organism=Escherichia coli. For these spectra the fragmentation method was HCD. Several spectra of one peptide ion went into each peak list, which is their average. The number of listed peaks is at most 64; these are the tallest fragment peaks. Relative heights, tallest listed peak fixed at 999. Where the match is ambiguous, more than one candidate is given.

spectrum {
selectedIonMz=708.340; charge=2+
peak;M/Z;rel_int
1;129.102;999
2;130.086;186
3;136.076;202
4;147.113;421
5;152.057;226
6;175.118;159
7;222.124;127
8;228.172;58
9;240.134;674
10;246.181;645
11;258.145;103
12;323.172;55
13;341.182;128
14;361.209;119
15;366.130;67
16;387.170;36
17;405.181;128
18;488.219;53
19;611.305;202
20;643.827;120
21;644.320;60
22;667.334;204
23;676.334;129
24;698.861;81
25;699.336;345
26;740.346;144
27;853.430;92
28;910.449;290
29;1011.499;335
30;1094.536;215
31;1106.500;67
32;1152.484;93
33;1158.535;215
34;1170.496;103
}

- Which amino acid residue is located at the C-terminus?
  Lysine [K].

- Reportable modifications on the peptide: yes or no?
  Yes, the peptide has oxidation on M3.

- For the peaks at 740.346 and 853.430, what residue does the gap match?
  The gap amounts to 113.084; the matching residue is leucine or isoleucine (L/I) at residue mass 113.084.

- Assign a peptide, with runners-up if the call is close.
  EKM[Oxidation]TGLESYDVK
Match confidence: 0.99
Competing matches: n/a

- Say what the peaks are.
  y1-H2O 129.102 | b2-H2O 240.134 | y2 246.181 | y1 147.113 | precursor-H2O(2+) 699.336 | y9 1011.499 | y8 910.449 | y10 1158.535 | y10-CH4SO 1094.536 | immonium Y 136.076 | y5 611.305 | y1-NH3 130.086 | y6 740.346 | b6 676.334 | b3 405.181 | b3-CH4SO 341.182 | y3 361.209 | b10 1170.496 | b2 258.145 | b10-H2O 1152.484 | y7 853.430 | b10-CH4SO 1106.500 | int. SYD 366.130 | y2-H2O 228.172 | b4-H2O 488.219 | b3-H2O 387.170